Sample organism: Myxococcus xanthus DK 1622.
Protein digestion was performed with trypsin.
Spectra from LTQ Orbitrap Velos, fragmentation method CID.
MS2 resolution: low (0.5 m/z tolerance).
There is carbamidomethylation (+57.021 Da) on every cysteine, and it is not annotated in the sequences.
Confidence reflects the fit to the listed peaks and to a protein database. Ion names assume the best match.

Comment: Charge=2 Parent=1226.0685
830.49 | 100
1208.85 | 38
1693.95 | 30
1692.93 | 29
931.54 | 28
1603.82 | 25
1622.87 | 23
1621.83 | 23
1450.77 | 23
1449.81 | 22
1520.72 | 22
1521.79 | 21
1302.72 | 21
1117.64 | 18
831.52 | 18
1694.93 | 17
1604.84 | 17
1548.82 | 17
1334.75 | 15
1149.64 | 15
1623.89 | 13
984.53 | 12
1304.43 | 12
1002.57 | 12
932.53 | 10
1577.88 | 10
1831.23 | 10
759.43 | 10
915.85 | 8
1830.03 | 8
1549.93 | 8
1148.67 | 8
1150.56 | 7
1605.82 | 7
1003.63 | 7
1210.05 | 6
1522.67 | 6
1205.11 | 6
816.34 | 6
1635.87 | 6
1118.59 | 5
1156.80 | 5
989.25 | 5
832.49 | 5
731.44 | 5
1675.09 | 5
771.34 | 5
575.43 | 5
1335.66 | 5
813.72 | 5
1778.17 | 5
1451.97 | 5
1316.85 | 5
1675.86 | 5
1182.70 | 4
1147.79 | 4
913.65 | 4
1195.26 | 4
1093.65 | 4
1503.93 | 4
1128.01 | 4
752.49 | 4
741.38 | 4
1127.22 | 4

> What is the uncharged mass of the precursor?
It comes to 2450.122 Da, via (m/z − 1.00728) × 2.

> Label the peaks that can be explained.
y5 (575.43), y8 +PGT (830.49), y9 +T (931.54), y10 +W (1117.64), y12 +AN (1302.72), y13 +F (1449.81), y14 +V (1548.82), y15 +S (1635.87), y16 +G (1692.93), y17 +H (1830.03), y17^2+ (915.85), y18^2+ +F (989.25), y22^2+ (1182.70), b7 (759.43), b8 +G (816.34), b10 +SV (1002.57), b11 +F (1149.64), b13 +AN (1334.75), b14 +W (1520.72), b15 +T (1621.83), y9-18 (913.65), b7-18 (741.38), b10-18 (984.53), b15-18 (1603.82), a7 (731.44), y8 M+1 (831.52), y9 M+1 (932.53), b10 M+1 (1003.63), y10 M+1 (1118.59), b11 M+1 (1150.56), b13 M+1 (1335.66), y13 M+1 (1450.77), b14 M+1 (1521.79), y14 M+1 (1549.93), b15-18 M+1 (1604.84), b15 M+1 (1622.87), y16 M+1 (1693.95), y17 M+1 (1831.23)

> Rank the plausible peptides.
SGSNEFHGSVFANWTPGTLEGTR (99%)